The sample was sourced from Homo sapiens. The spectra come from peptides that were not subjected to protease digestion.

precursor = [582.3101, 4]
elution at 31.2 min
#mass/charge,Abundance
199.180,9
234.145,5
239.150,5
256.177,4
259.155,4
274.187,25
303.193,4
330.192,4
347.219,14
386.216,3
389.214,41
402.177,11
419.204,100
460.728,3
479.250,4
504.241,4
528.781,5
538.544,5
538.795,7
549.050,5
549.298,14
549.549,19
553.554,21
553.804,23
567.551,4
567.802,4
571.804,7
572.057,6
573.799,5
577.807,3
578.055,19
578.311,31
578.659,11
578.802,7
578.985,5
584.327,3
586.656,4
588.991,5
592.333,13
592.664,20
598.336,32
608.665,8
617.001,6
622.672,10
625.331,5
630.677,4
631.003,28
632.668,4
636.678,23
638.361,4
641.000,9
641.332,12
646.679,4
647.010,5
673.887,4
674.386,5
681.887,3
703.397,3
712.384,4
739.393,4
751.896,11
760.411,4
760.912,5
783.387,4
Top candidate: RFDPVRGEVPPRYPRDVRD
Probability: 90%
Mods: none | Chemical formula: C102H160N34O29 | Theoretical neutral mass: 2325.2090 Da | Error: +1.0 ppm | Share of listed intensity explained: 39% | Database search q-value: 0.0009 | Protein: Hemopexin (HPX, P02790) | Organism: Homo sapiens | Observed mass: 2325.211 Da
Explained peaks: {"386.22": "b6++", "389.21": "y3+", "402.18": "b3-NH3+", "419.20": "b3+", "460.73": "y7++", "479.25": "b8++", "504.24": "y4+", "528.78": "b9++", "577.81": "precursor-H2O++++", "578.06": "precursor-NH3++++", "578.31": "y9-H2O++", "578.80": "y9-NH3++", "636.68": "y16+++", "638.36": "internal PVRGEV", "646.68": "b16+++", "647.01": "b16+++ iso1", "739.39": "y6-H2O+"}